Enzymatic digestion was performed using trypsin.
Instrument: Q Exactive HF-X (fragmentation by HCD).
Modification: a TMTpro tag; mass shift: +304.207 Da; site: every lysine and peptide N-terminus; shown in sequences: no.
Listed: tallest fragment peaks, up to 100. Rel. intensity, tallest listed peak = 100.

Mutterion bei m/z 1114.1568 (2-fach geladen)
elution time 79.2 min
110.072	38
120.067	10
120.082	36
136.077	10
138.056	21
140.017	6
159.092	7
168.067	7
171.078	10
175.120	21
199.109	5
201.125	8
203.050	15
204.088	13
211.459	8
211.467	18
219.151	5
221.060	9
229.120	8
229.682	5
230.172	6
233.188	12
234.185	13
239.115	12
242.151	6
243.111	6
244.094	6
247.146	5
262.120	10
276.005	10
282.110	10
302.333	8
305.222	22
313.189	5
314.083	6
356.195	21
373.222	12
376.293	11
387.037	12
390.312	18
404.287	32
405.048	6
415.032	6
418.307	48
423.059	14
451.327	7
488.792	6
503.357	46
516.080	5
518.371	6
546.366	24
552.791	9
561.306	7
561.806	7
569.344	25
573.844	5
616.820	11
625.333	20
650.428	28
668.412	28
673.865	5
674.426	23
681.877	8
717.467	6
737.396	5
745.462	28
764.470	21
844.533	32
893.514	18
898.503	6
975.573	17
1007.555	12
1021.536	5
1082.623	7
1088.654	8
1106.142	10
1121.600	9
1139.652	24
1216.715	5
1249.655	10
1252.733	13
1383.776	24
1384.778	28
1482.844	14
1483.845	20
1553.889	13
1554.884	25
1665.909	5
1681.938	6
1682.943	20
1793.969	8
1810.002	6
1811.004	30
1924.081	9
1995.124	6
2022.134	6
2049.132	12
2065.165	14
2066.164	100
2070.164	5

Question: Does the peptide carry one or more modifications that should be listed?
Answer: No reportable modification.

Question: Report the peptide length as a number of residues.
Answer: Peptide length = 18 residues.

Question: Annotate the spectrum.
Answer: 175.120 is y1 +R; 373.222 is y3 +PT; 569.344 is y5 +PV; 668.412 is y6 +V; 898.503 is y8 +TE; 1082.623 is y10 +AL; 1139.652 is y11 +G; 1252.733 is y12 +L; 1383.776 is y13 +M; 1482.844 is y14 +V; 1553.889 is y15 +A; 1681.938 is y16 +Q; 1810.002 is y17 +Q; 418.307 is b1 +L; 546.366 is b2 +Q; 674.426 is b3 +Q; 745.462 is b4 +A; 844.533 is b5 +V; 975.573 is b6 +M; 1088.654 is b7 +L; 1216.715 is b9 +GA; 356.195 is y3-NH3; 390.312 is a1; 518.371 is a2; 717.467 is a4; 242.151 is internal-LGA; 1384.778 is y13 isotope; 1483.845 is y14 isotope

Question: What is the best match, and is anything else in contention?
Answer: LQQAVMLGALTEVPVPTR - 99%